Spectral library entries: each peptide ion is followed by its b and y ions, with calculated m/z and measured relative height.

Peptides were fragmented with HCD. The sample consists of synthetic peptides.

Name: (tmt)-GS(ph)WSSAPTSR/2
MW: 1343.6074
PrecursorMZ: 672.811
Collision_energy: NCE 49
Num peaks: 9
175.12 999 y1
262.15 230 y2
287.19 529 b1
363.20 40 y3
460.25 350 y4
531.29 150 y5
618.32 140 y6
705.35 130 y7
891.43 60 y8

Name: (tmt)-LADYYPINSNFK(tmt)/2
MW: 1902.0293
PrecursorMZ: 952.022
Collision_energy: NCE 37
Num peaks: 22
343.25 270 b1
376.28 240 y1
414.29 150 b2
523.34 150 y2
524.80 10 y7++
529.32 999 b3
637.39 100 y3
692.38 430 b4
724.42 140 y4
838.46 190 y5
855.45 360 b5
951.55 140 y6
952.50 340 b6
1048.60 490 y7
1065.58 50 b7
1179.62 30 b8
1211.66 80 y8
1266.66 20 b9
1374.73 80 y9
1380.70 20 b10
1489.75 30 y10
1560.79 30 y11

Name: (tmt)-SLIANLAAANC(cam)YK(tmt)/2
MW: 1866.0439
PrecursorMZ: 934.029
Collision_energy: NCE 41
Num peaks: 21
317.20 849 b1
376.28 360 y1
430.29 999 b2
539.34 180 y2
543.37 619 b3
614.41 420 b4
699.37 170 y3
728.45 559 b5
813.41 130 y4
841.53 230 b6
884.45 150 y5
912.57 190 b7
955.49 120 y6
983.61 90 b8
1026.52 110 y7
1054.65 30 b9
1139.61 30 y8
1168.69 10 b10
1253.65 30 y9
1324.69 40 y10
1437.77 20 y11

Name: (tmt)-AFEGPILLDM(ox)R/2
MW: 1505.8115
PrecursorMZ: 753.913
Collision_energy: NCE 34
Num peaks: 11
175.12 333 y1
301.21 583 b1
322.15 999 y2
448.28 333 b2
577.32 583 b3
634.34 333 b4
844.48 416 b6
930.51 83 y8
957.56 333 b7
1070.64 166 b8
1185.67 666 b9

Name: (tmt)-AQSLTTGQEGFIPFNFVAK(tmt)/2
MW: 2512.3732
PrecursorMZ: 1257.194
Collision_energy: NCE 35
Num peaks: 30
301.21 120 b1
376.28 270 y1
429.27 170 b2
447.31 330 y2
516.30 220 b3
546.38 140 y3
629.38 240 b4
693.45 120 y4
730.43 230 b5
807.49 110 y5
831.48 130 b6
888.50 90 b7
954.56 30 y6
1016.56 160 b8
1051.61 999 y7
1145.60 190 b9
1164.70 110 y8
1202.62 150 b10
1311.77 30 y9
1349.69 410 b11
1368.79 120 y10
1462.77 380 b12
1497.83 60 y11
1625.89 20 y12
1682.91 50 y13
1706.90 20 b14
1783.96 30 y14
1820.94 20 b15
1885.01 30 y15
1968.01 10 b16

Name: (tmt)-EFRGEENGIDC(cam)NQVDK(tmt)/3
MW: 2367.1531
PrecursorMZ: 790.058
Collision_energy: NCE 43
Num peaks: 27
331.69 70 b3++
359.21 200 b1
376.28 999 y1
424.73 90 b5++
489.25 140 b6++
491.30 619 y2
506.28 100 b2
546.27 150 b7++
574.78 310 b8++
590.37 300 y3
631.32 90 b9++
662.38 40 b3
688.84 519 b10++
718.43 90 y4
768.85 50 b11++
825.39 10 y12++
825.87 90 b12++
848.45 40 b5
889.90 40 b13++
977.49 60 b6
992.50 50 y6
996.95 20 b15++
1091.53 40 b7
1107.53 40 y7
1148.55 80 b8
1261.64 10 b9
1376.66 50 b10

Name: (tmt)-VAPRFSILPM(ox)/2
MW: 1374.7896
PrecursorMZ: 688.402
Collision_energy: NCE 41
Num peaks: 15
166.05 402 y1
263.11 999 y2
329.24 423 b1
376.19 54 y3
400.28 554 b2
400.75 43 b5++
444.27 478 b6++
497.33 33 b3
500.81 500 b7++
557.35 586 b8++
605.88 141 b9++
800.50 33 b5
887.53 87 b6
1000.61 206 b7
1113.70 217 b8

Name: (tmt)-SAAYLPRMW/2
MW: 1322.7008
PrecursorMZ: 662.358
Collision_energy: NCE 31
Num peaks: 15
205.10 220 y1
317.20 200 b1
336.14 90 y2
388.24 130 b2
459.28 220 b3
494.79 659 b7++
560.31 440 b8++
589.29 230 y4
622.34 649 b4
702.38 70 y5
735.42 999 b5
865.44 140 y6
936.48 290 y7
1007.51 370 y8
1119.62 50 b8